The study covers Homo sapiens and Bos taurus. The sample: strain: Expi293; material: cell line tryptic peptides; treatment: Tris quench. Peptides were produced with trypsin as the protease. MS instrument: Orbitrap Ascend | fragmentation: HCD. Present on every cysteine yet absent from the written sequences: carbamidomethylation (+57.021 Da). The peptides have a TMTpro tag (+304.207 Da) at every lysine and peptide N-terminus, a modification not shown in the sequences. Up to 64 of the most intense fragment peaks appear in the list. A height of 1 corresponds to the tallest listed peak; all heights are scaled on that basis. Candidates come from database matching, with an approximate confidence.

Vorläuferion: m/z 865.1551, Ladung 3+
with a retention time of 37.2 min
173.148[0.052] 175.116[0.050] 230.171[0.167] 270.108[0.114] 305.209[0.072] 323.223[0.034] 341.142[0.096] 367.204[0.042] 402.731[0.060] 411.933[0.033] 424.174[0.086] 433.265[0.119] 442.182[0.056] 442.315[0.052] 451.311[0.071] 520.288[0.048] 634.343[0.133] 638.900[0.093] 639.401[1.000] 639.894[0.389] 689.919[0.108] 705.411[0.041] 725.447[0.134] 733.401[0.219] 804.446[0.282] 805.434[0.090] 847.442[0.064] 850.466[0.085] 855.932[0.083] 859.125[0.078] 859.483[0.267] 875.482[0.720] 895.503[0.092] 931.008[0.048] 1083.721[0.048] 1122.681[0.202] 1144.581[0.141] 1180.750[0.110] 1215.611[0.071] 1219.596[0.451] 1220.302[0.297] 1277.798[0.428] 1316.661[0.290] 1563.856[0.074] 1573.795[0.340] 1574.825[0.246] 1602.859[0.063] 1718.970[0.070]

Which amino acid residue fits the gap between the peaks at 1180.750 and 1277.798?
Peak-to-peak difference 97.048; matches proline (P), residue mass 97.053.

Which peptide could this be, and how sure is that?
QSNVAAPGDATPPAEKK
Estimated probability: 99%

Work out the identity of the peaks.
ion	m/z
PGD internal	270.108
APGD internal	341.142
b1	433.265
y2++	442.315
y1	451.311
b3	634.343
y6++	639.401
y7++	689.919
a4	705.411
y8++	725.447
b4	733.401
b5	804.446
precursor-NH3+++	859.483
b6	875.482
y12++	895.503
y4	1083.721
b9	1144.581
y5	1180.750
b10	1215.611
y6	1277.798
b11	1316.661
y11	1718.970

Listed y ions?
y1, y2, y4, y5, y6, y7, y8, y11 and y12.